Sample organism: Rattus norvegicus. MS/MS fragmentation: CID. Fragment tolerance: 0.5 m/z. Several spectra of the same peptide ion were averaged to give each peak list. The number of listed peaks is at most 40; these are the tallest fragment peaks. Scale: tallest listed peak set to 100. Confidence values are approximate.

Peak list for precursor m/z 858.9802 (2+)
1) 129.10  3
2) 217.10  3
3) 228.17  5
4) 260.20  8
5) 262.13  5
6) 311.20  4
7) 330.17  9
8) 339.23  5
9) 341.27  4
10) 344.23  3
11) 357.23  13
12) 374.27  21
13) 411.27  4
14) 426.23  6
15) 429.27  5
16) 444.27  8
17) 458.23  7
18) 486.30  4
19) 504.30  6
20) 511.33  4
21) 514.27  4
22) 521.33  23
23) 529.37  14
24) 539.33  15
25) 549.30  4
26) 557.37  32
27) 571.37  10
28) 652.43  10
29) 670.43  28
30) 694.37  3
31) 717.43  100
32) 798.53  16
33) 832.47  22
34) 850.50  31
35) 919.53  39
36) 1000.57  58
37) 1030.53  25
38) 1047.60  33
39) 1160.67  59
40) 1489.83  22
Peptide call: KVESIIQSDPVFNLK
Posterior probability: 99%
Mods: none; Theoretical neutral mass: 1715.9458 Da; Cleavages seen: 12 of 14; Protein's organism: Rattus norvegicus
What each peak is:
717.43 → y6
1160.67 → y10
1000.57 → b9
919.53 → y8
1047.60 → y9
557.37 → b5
670.43 → b6
1030.53 → y9-NH3
521.33 → y4
1489.83 → y13
832.47 → y7
374.27 → y3
798.53 → b7
539.33 → b5-H2O
529.37 → a5
357.23 → b3
652.43 → b6-H2O
260.20 → y2
444.27 → b4
504.30 → y4-NH3
426.23 → b4-H2O
228.17 → b2
339.23 → b3-H2O
549.30 → b10 2+
129.10 → y1-H2O